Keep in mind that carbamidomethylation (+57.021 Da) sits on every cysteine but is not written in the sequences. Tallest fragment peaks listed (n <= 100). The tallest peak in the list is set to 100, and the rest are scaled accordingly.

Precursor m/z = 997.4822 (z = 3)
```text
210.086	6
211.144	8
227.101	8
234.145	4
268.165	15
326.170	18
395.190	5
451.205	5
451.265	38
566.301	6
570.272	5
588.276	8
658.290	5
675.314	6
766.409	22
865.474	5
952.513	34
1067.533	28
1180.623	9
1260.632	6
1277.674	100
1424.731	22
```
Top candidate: ATIGNMSPEFGSTAAMFPIDSVTVDYLR
Est. probability: 0.90
PTMs: none; Elemental formula: C132H204N32O43S2; Precursor error: +1.5 ppm; Intensity explained: 94%; Measured neutral mass: 2989.425 Da; Order not fixed by the main ion series: A1-M6, P8-M16, T23-V24, Y26-R28
Assigned peaks: 211.144 = int(PI); 227.101 = int(PE); 268.165 = b3-H2O; 326.170 = int(PID); 451.265 = y3; 566.301 = y4; 570.272 = b6-H2O; 588.276 = b6; 658.290 = b7-NH3; 675.314 = b7; 766.409 = y6; 865.474 = y7; 952.513 = y8; 1067.533 = y9; 1180.623 = y10; 1260.632 = y11-NH3; 1277.674 = y11; 1424.731 = y12

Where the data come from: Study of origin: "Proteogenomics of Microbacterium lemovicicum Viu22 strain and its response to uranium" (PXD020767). Biological source: Microbacterium sp. LEw-1055. The sample: strain: Viu22. Protein cleavage by trypsin. The instrument used was Q Exactive HF.